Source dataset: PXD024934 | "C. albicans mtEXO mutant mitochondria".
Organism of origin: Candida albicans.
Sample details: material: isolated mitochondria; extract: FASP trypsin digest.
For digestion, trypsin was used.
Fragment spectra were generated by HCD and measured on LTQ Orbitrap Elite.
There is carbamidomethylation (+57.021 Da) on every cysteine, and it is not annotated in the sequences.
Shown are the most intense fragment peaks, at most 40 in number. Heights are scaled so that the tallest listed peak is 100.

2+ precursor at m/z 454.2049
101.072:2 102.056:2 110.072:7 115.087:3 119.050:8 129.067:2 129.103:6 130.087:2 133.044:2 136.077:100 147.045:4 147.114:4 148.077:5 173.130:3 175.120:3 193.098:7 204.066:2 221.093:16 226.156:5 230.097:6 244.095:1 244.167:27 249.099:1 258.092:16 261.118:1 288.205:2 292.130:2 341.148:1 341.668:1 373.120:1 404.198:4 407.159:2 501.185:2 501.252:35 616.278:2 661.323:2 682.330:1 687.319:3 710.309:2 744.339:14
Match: YGADPCPK - 99%
Molecular formula: C39H58N10O13S
Calculated mass: 906.3906 Da
Mass error: +5.2 ppm
Explained intensity: 83%
Stretches of unproven order: none
Fragment ions:
* 136.08 = Imm-Y
* 501.25 = y4
* 244.17 = y2
* 258.09 = int PC
* 221.09 = b2
* 744.34 = y7
* 193.10 = a2
* 129.10 = y1-H2O
* 230.10 = int PC-CO
* 226.16 = y2-H2O
* 404.20 = y3
* 147.11 = y1
* 687.32 = y6
* 616.28 = y5
* 407.16 = b4
* 129.07 = int GA
* 133.04 = Imm-C(cam)
* 292.13 = b3
* 130.09 = y1-NH3
* 101.07 = int GA-CO
* 244.10 = int GAD
* 341.15 = int GADP
* 373.12 = int DPC